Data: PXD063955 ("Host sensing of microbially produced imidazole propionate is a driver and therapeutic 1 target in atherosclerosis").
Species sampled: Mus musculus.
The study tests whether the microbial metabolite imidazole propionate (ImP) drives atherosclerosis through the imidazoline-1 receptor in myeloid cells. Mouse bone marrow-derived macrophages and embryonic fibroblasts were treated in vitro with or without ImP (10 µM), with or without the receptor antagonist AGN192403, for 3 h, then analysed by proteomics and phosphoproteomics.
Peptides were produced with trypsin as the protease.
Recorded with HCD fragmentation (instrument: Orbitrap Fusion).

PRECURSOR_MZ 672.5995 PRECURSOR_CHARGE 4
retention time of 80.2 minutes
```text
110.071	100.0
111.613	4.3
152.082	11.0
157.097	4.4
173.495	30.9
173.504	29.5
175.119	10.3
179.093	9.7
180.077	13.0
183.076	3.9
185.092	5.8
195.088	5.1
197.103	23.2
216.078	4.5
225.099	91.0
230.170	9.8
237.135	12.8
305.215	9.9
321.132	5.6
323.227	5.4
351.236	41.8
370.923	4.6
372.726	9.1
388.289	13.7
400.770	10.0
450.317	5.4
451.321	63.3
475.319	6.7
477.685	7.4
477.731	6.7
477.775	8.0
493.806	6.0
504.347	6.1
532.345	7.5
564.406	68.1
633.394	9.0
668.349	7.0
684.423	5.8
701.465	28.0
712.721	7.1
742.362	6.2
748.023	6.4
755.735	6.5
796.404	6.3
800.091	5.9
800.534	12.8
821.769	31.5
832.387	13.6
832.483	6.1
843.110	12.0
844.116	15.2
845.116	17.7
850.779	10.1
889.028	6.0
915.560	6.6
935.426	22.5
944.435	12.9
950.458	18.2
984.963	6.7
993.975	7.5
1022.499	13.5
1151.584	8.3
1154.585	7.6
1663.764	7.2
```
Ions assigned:
mz,ion
451.32,y1 +K(+304.21)
564.41,y2 +L
701.47,y3 +H
351.24,y3++
800.53,y4 +V
400.77,y4++
915.56,y5 +D
493.81,y6++ +A
889.03,y11++
712.72,y14+++ +DDE
755.74,y15+++ +E
821.77,y17+++ +PT
850.78,y18+++ +S
225.10,b2 +HS
944.44,b15++
993.98,b16++ +V
742.36,b11-H2O++
935.43,b15-H2O++
984.96,b16-H2O++
197.10,a2
668.35,p-NH3++++
157.10,internal SP-CO
185.09,internal SP
237.14,internal VH
504.35,internal AK(+304.21)
633.39,internal K(+304.21)AE
110.07,Imm-H
305.22,tag ion
Candidates:
* HSPTEDDESAK(+304.21)AEADVHLK(+304.21): very strong
Elemental formula: C102[13C]14H185N27[15N]4O41
Theoretical neutral mass: 2686.3695 Da
Matched intensity: 64%
Cleavages seen: 11 of 18
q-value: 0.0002
Protein's organism: Mus musculus
Observed mass: 2686.369 Da
Order not fixed by the main ion series: P3-T4, D6-E8, S9-E13